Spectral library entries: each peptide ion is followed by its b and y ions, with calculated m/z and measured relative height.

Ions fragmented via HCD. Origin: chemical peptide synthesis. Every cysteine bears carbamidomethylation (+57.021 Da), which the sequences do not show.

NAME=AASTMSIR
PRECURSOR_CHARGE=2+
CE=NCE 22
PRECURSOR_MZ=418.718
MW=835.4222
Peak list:
143.081: 48 b2+
175.119: 3 y1+
230.114: 8 b3+
288.203: 3 y2+
304.165: 2 y5++
347.681: 8 y6++
375.235: 18 y3+
383.200: 1 y7++
462.202: 1 b5+
506.276: 34 y4+
607.323: 24 y5+
694.355: 100 y6+
765.392: 7 y7+

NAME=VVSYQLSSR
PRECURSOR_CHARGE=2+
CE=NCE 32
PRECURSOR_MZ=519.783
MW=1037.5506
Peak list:
175.119: 2 y1+
199.144: 23 b2+
262.151: 2 y2+
286.176: 4 b3+
295.666: 1 y5++
349.183: 7 y3+
377.198: 1 y6++
420.714: 1 y7++
449.239: 1 b4+
462.267: 13 y4+
470.248: 1 y8++
577.298: 1 b5+
590.326: 17 y5+
753.389: 13 y6+
840.421: 100 y7+
939.489: 8 y8+

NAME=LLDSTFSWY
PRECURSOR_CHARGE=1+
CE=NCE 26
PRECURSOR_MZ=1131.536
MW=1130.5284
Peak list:
227.175: 17 b2+
342.202: 50 b3+
368.160: 60 y2+
429.234: 30 b4+
455.193: 24 y3+
530.282: 49 b5+
602.261: 42 y4+
677.350: 81 b6+
703.309: 15 y5+
764.383: 100 b7+
790.341: 5 y6+
950.462: 70 b8+
1018.452: 2 y8+

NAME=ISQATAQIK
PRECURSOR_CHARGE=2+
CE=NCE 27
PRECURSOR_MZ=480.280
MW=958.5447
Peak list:
147.113: 9 y1+
201.123: 30 b2+
260.197: 9 y2+
280.674: 4 y5++
329.182: 6 b3+
380.222: 16 y7++
388.255: 7 y3+
400.219: 5 b4+
423.738: 16 y8++
459.293: 16 y4+
501.267: 1 b5+
560.340: 43 y5+
631.377: 87 y6+
700.362: 4 b7+
759.436: 54 y7+
813.446: 1 b8+
846.468: 100 y8+

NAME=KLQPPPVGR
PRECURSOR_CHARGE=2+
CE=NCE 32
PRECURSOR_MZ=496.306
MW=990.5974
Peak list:
175.119: 100 y1+
242.186: 6 b2+
263.161: 6 y5++
311.687: 10 y6++
370.245: 17 b3+
428.262: 11 y4+
525.314: 15 y5+
622.367: 100 y6+
750.426: 18 y7+

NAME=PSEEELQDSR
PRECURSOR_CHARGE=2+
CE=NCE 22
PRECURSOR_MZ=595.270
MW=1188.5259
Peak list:
175.119: 3 y1+
185.092: 32 b2+
262.151: 100 y2+
314.135: 17 b3+
377.178: 19 y3+
443.177: 24 b4+
503.228: 4 y8++
505.237: 29 y4+
546.744: 6 y9++
572.220: 21 b5+
618.321: 34 y5+
685.304: 16 b6+
747.363: 31 y6+
813.362: 11 b7+
876.406: 31 y7+
928.389: 78 b8+
1005.448: 49 y8+
1015.421: 3 b9+
1092.480: 50 y9+

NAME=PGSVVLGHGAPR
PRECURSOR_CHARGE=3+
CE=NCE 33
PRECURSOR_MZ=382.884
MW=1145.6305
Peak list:
155.081: 22 b2+
175.119: 22 y1+
242.114: 13 b3+
269.148: 42 y5++
272.172: 13 y2+
297.659: 21 y6++
341.182: 18 b4+
354.201: 14 y7++
400.230: 86 y4+
403.735: 14 y8++
440.250: 11 b5+
453.269: 6 y9++
525.296: 14 y11++
537.289: 23 y5+
594.311: 100 y6+
707.395: 72 y7+
806.463: 34 y8+

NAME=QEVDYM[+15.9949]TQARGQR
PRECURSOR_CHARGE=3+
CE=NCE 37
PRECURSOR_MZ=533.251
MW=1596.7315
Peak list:
175.119: 36 y1+
258.108: 19 b2+
294.172: 6 y5++
357.177: 4 b3+
358.202: 28 y6++
360.199: 22 y3+
408.725: 57 y7++
482.243: 49 y8++
563.775: 90 y9++
621.288: 100 y10++
670.822: 44 y11++
735.344: 9 y12++